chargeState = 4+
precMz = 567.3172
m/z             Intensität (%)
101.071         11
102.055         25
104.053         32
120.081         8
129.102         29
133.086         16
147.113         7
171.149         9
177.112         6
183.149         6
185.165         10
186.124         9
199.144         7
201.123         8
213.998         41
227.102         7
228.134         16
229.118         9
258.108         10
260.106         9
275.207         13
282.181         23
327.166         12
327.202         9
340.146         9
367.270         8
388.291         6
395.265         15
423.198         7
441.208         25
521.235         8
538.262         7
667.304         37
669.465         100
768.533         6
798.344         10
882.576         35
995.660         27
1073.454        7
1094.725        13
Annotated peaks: y1 at 147.113, y2 at 275.207, y3 at 388.291, y6 at 669.465, y7 at 768.533, y8 at 882.576, y9 at 995.660, y10 at 1094.725, b9 at 1073.454, y1-H2O at 129.102, b3-H2O at 327.166, b4-H2O at 441.208, b5-H2O at 538.262, b6-H2O at 667.304, b7-H2O at 798.344, a1 at 102.055, internal VV-CO at 171.149, internal VV at 199.144, internal EV-CO at 201.123, internal PE at 227.102, internal IN at 228.134, internal EV at 229.118, internal QE at 258.108, internal MQ at 260.106, internal PLA at 282.181, internal VIN at 327.202, internal PLAI at 395.265, immonium Q at 101.071, immonium M at 104.053
Assignment: ESKNPEMQEVVINVPLAIKK [0.90]
Chemical formula: C100H172N26O31S
Calculated mass: 2265.2403 Da
Precursor error: -0.2 ppm
Intensity explained: 80%
Bond coverage: 9 of 19
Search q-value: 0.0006
From protein: Photosystem I reaction center subunit III (psaF, P29256)
Taxon: Synechocystis sp.
Measured neutral mass: 2265.240 Da

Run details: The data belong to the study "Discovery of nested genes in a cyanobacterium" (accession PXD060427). The material is from Synechocystis sp. PCC 6803. The study combined ribosome profiling and deep proteomics to identify nested genes in the cyanobacterium Synechocystis sp. PCC 6803. FLAG-tagged proteins, including nested-gene products and their host-gene products, with sfGFP-FLAG as control, were expressed from a rhamnose-inducible plasmid and subjected to anti-FLAG co-immunoprecipitation in triplicate. Enzyme used for proteolysis: trypsin. Measurements were performed with Q Exactive HF as the instrument. Note that fragments of known charge are reported as if singly charged.